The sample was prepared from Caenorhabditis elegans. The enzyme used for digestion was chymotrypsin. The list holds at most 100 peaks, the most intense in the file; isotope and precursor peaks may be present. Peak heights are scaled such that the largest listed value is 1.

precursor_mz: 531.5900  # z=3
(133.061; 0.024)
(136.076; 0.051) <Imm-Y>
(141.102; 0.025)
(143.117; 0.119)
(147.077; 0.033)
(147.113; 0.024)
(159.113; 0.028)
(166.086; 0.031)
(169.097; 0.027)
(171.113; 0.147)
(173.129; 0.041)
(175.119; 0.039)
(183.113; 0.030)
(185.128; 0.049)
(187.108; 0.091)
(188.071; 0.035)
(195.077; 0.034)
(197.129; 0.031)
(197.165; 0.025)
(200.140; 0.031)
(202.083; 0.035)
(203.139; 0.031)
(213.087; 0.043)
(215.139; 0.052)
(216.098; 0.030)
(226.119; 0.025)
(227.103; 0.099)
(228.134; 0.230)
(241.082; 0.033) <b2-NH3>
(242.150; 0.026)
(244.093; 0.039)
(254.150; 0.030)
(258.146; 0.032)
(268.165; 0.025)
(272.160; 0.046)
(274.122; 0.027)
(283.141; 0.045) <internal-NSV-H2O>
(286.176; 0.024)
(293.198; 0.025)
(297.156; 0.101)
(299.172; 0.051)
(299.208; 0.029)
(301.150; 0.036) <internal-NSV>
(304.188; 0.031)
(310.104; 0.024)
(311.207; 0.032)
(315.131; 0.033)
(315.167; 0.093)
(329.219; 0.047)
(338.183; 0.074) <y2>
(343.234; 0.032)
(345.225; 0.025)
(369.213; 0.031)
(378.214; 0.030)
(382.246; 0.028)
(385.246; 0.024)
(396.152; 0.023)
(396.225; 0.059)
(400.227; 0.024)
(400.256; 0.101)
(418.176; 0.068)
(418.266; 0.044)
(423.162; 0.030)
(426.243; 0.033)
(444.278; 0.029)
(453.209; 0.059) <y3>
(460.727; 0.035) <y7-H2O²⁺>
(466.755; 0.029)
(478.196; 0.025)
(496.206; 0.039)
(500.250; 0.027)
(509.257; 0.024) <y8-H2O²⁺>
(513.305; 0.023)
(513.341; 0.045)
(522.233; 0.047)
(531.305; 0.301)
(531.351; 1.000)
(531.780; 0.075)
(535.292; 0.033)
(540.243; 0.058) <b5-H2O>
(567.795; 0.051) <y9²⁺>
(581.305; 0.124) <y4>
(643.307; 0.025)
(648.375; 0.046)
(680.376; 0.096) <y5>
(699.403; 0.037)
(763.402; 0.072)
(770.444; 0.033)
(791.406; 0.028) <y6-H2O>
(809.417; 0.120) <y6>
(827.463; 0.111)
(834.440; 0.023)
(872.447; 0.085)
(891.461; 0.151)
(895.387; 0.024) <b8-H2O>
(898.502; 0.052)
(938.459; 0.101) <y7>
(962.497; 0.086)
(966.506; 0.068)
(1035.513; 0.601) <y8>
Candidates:
1. QENSVPEEVKDRY	high, 99%
Calculated mass: 1591.7478 Da
Cleavages seen: 8 of 12
Source protein: Sodium/potassium-transporting ATPase subunit beta-1 (nkb-1, Q93235)
Residues: 207-219
Taxon: Caenorhabditis elegans